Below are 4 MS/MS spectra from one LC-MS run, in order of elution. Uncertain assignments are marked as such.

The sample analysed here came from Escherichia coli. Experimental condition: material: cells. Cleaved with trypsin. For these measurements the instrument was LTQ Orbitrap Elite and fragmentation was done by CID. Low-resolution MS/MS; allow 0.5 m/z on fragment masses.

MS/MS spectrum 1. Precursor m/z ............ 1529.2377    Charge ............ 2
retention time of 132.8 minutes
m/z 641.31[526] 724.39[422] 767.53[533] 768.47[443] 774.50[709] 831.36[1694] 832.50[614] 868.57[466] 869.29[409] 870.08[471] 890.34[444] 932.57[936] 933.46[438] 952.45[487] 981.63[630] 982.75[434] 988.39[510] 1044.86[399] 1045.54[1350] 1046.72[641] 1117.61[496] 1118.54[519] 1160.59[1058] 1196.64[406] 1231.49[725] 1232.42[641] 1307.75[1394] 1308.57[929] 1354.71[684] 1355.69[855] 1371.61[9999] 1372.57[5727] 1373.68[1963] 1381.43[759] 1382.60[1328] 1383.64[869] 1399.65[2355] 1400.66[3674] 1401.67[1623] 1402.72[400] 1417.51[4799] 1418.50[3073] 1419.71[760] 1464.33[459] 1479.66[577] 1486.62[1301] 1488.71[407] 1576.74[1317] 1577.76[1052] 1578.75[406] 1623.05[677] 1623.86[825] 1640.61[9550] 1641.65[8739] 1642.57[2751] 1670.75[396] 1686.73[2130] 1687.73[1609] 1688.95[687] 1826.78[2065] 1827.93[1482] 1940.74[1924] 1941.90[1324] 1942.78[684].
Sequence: GGQLTTTTEVENWPGDPNDLTGPLLM[Oxidation]ER
Probability: 90%
Other candidates: none
Modifications: oxidation on M26
Theoretical neutral mass: 3056.4397 Da
Error: +6.9 ppm
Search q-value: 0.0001
Source protein: Thioredoxin reductase (trxB, P0A9P5)
Residues whose order the peaks leave open: G1-V10, P14-G15, P17-N18, P23-R28
Peaks accounted for: 1371.61 y12, 1640.61 y15, 1641.65 y15 iso1, 1372.57 y12 iso1, 1417.51 b13, 1400.66 b13-NH3, 1418.50 b13 iso1, 1399.65 b13-H2O, 1686.73 b16, 1826.78 y16, 1940.74 y17, 831.36 y7, 1401.67 b13-NH3 iso1, 1687.73 b16 iso1, 1827.93 y16 iso1, 1045.54 y9, 1941.90 y17 iso1, 1486.62 y13, 1160.59 y10, 932.57 y8, 1231.49 b12, 774.50 y6, 1354.71 y12-NH3, 1046.72 y9 iso1, 1232.42 b12 iso1, 832.50 y7 iso1, 641.31 b7-H2O, 988.39 b10, 1117.61 b11, 933.46 y8 iso1

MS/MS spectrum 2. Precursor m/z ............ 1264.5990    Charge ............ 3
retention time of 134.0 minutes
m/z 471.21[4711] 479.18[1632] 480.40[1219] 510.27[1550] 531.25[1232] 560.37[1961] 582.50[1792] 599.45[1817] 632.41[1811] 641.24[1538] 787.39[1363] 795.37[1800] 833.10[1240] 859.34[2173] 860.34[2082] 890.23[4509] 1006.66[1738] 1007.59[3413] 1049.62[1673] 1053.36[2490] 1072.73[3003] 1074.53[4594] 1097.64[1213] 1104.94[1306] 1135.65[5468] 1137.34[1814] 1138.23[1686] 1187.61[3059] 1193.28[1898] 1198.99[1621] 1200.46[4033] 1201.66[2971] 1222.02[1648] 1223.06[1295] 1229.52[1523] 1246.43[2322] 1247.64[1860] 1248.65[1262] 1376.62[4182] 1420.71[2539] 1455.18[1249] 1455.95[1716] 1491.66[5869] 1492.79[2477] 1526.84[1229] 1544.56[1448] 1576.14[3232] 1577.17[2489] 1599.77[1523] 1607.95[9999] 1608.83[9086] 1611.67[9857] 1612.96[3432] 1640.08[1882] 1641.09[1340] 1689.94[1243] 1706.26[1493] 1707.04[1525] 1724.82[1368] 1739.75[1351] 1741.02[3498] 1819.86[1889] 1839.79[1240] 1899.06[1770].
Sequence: YSMPVPMM[Oxidation]NIINGGEHADNNVDIQEFM[Oxidation]IQPVGAK
Probability: 45%
Other candidates: YSMPVPM[Oxidation]MNIINGGEHADNNVDIQEFM[Oxidation]IQPVGAK - 40%
Source protein: Enolase (eno, P0A6Q1)
Peaks accounted for under the best match: 1607.95 y29^2, 1491.66 y13, 1135.65 y10, 471.21 y5, 1376.62 y12, 1492.79 y13 iso1, 859.34 y8, 1193.28 y22^2, 632.41 y11^2, 479.18 b4, 1706.26 y31^2

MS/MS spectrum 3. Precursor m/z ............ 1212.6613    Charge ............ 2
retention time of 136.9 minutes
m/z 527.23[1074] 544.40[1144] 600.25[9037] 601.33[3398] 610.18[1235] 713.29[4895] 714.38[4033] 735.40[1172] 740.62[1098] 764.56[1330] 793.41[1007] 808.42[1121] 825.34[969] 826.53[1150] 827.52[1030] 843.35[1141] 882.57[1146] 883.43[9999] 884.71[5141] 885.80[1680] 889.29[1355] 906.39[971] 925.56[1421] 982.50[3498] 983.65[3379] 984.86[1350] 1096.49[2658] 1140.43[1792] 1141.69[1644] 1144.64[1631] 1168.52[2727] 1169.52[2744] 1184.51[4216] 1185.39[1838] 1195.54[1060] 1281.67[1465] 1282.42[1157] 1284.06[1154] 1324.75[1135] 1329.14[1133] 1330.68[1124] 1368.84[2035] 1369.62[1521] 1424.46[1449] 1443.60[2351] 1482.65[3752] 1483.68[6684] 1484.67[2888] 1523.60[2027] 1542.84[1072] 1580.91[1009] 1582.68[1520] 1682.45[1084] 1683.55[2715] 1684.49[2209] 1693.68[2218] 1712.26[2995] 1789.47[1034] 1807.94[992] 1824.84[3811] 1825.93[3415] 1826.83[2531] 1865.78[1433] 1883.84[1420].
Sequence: VVEDVSLTVNSGEIVGLLGPNGAGK
Probability: 90%
Other candidates: none
Modifications: none
Theoretical neutral mass: 2423.2908 Da
Error: +7.1 ppm
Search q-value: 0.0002
Source protein: Lipopolysaccharide export system ATP-binding protein LptB (lptB, P0A9V3)
Residues whose order the peaks leave open: V1-T8, G12-I14, G19-K25
Peaks accounted for: 883.43 y10, 600.25 y7, 713.29 y8, 1824.84 b18, 1482.65 y16, 982.50 y11, 1825.93 b18 iso1, 601.33 y7 iso1, 1368.84 y15, 1523.60 b15-H2O, 1281.67 y14, 826.53 y9, 843.35 b8, 808.42 y9-H2O, 1807.94 b18-NH3, 825.34 b8-H2O

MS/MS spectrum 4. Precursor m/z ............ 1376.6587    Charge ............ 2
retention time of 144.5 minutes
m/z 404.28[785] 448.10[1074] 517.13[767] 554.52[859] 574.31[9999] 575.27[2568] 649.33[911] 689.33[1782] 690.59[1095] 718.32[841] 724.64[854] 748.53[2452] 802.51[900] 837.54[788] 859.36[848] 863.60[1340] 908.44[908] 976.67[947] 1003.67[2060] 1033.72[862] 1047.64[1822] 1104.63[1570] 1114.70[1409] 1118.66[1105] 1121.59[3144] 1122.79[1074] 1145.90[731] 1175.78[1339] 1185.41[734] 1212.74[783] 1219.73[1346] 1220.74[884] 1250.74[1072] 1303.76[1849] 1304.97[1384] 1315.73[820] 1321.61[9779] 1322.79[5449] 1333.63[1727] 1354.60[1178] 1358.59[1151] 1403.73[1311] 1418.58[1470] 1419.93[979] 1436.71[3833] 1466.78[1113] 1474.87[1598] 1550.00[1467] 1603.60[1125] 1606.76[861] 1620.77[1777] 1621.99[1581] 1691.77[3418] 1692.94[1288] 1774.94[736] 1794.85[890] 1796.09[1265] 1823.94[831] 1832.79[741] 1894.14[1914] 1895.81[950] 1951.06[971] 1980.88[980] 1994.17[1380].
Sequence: [Gln->pyro-Glu]-QAITSAGTGC[Carbamidomethyl]MAALDAERYLDGLADAK
Probability: 99%
Other candidates: none
Modifications: cyclisation to pyroglutamate on the N-terminus and carbamidomethylation on C10
Theoretical neutral mass: 2751.2844 Da
Error: +6.7 ppm
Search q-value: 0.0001
Source protein: Thioredoxin reductase (trxB, P0A9P5)
Residues whose order the peaks leave open: Q1-M11, A13-L14, R18-Y19, A24-K27
Peaks accounted for: 574.31 y6, 1321.61 y12, 1322.79 y12 iso1, 1436.71 y13, 1691.77 y16, 1121.59 y10, 575.27 y6 iso1, 1303.76 b26^2 or y12-H2O, 689.33 y7, 1620.77 y15, 1692.94 y16 iso1, 1118.66 b22^2, 1122.79 y10 iso1, 1250.74 y11, 802.51 y8, 837.54 y16-H2O^2, 404.28 y4, 517.13 y5, 1185.41 b13-H2O